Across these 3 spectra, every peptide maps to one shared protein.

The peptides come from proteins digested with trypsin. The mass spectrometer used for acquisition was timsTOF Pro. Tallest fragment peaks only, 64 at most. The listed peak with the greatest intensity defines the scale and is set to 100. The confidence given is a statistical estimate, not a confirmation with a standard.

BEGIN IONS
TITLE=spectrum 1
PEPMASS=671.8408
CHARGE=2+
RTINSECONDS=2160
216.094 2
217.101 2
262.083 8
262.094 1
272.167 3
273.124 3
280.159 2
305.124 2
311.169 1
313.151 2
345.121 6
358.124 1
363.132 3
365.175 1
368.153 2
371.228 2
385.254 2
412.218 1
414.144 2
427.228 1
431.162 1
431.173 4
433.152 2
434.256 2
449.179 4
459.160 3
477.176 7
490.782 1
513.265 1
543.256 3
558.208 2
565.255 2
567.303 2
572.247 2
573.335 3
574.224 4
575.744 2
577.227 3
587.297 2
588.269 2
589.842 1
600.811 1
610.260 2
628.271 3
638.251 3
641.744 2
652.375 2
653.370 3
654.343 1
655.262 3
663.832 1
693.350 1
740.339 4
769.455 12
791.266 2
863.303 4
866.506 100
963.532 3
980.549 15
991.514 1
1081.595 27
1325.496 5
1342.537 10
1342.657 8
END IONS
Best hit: TC[Carbamidomethyl]TNPVPSTIPR
Est. probability: 0.99
Marked peaks: 272.167: y2+; 385.254: y3+; 573.335: y5+; 769.455: y7+; 866.506: y8+; 980.549: y9+; 490.782: y9++; 1081.595: y10+; 262.083: b2+; 363.132: b3+; 477.176: b4+; 574.224: b5+; 652.375: y6-H2O+; 963.532: y9-NH3+; 345.121: b3-H2O+; 459.160: b4-H2O+; 449.179: a4+; 311.169: int(NPV); 313.151: int(TNP); 412.218: int(TNPV)

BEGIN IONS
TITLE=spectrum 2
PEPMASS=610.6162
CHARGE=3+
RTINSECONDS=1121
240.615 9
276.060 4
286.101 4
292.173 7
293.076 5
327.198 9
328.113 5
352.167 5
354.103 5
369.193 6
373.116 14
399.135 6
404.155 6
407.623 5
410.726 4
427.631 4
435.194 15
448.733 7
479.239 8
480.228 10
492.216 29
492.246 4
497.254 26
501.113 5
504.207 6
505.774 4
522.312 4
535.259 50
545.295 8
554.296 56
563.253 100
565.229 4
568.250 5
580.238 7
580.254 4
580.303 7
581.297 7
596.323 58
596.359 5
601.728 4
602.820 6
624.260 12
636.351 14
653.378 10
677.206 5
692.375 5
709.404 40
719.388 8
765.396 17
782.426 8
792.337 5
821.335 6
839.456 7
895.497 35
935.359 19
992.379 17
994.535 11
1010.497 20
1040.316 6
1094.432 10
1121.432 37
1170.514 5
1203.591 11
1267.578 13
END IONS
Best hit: RYDGAPC[Carbamidomethyl]DGEIVQHGR
Est. probability: 0.99
Marked peaks: 369.193: y3+; 497.254: y4+; 596.323: y5+; 709.404: y6+; 1010.497: y9+; 1170.514: y10+; 1267.578: y11+; 435.194: b3+; 492.216: b4+; 563.253: b5+; 935.359: b8+; 992.379: b9+; 1121.432: b10+; 352.167: y3-NH3+; 480.228: y4-NH3+; 240.615: y4-NH3++; 692.375: y6-NH3+; 410.726: y7-H2O++; 292.173: a2+; 535.259: a5+; 276.060: int(C[Carbamidomethyl]D); 373.116: int(PC[Carbamidomethyl]D)

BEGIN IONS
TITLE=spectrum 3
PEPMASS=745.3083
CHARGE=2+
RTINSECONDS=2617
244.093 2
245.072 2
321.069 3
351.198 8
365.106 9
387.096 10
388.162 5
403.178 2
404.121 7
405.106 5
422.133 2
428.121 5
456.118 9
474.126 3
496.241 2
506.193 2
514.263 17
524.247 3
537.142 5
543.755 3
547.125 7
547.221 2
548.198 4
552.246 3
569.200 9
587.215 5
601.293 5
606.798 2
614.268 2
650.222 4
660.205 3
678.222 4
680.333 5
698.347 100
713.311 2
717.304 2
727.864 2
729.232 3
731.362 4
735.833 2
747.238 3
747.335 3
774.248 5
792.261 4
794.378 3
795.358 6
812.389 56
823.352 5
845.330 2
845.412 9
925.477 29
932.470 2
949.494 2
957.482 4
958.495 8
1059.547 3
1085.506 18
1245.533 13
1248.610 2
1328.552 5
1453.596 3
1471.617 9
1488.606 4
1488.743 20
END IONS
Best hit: EDC[Carbamidomethyl]C[Carbamidomethyl]LNPSYGFK
Est. probability: 0.99
Marked peaks: 351.198: y3+; 514.263: y4+; 601.293: y5+; 698.347: y6+; 812.389: y7+; 925.477: y8+; 1085.506: y9+; 1245.533: y10+; 245.072: b2+; 405.106: b3+; 678.222: b5+; 792.261: b6+; 680.333: y6-H2O+; 794.378: y7-H2O+; 795.358: y7-NH3+; 614.268: y10-H2O++; 387.096: b3-H2O+; 547.125: b4-H2O+; 660.205: b5-H2O+; 774.248: b6-H2O+; 650.222: a5+; 321.069: int(C[Carbamidomethyl]C[Carbamidomethyl]); 388.162: int(C[Carbamidomethyl]LN); 552.246: int(PSYGF)

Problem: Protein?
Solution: LOW QUALITY PROTEIN: A disintegrin and metalloproteinase with thrombospondin motifs adt-1-like (LOC113076415, A0A6P6N9D3, Carassius auratus).

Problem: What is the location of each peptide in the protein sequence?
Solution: EDCCLNPSYGFK (46-57), TCTNPVPSTIPR (212-223), RYDGAPCDGEIVQHGR (343-358).

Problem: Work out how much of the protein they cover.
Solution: 40 of the 896 residues, or 4%.